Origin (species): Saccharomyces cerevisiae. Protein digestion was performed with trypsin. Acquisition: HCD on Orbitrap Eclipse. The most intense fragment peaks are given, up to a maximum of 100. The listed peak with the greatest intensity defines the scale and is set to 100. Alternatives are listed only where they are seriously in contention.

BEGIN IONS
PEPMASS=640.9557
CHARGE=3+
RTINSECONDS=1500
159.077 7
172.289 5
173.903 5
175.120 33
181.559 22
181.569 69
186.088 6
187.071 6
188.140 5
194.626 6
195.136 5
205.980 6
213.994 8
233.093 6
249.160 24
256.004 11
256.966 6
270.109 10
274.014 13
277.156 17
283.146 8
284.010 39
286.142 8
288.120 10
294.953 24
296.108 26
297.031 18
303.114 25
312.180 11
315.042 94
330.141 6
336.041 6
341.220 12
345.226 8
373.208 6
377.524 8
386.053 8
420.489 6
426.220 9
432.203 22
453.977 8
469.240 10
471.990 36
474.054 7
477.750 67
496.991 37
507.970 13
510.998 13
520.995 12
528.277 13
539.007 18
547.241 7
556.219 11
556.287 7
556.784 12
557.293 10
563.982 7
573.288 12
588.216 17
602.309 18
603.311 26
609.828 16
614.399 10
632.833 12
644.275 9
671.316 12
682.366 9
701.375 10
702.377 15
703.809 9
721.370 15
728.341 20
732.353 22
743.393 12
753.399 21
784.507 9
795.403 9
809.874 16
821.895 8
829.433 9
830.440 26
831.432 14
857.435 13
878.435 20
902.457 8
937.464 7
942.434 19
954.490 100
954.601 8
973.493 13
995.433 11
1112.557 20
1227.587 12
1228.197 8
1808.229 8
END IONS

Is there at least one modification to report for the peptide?
Yes, modified as follows: carbamidomethylation on C3 and acetylation on K12.

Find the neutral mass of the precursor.
In daltons, 1919.845, from (m/z − 1.00728) × 3.

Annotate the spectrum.
954.490 (y7), 477.750 (y7²⁺), 175.120 (y1), 303.114 (b3), 728.341 (y12²⁺), 1112.557 (y9), 809.874 (y13²⁺), 857.435 (y6), 528.277 (y8²⁺), 743.393 (y5), 556.784 (y9²⁺), 573.288 (y4), 1227.587 (y10), 671.316 (y11²⁺), 312.180 (y2), 469.240 (y7-NH3²⁺), 426.220 (y3), 937.464 (y7-NH3)

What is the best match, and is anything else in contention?
AAC(cam)YNNDGTPNK(ac)FNHR
Confidence in the match: 99%

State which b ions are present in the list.
b3.

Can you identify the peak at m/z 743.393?
The ion y5 gives the peak at m/z 743.393; it corresponds to the last 5 residues (KFNHR), charge 1+.

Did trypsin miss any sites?
No site was missed.

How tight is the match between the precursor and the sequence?
Referenced to the computed m/z of 640.9517, the error is +6.2 ppm.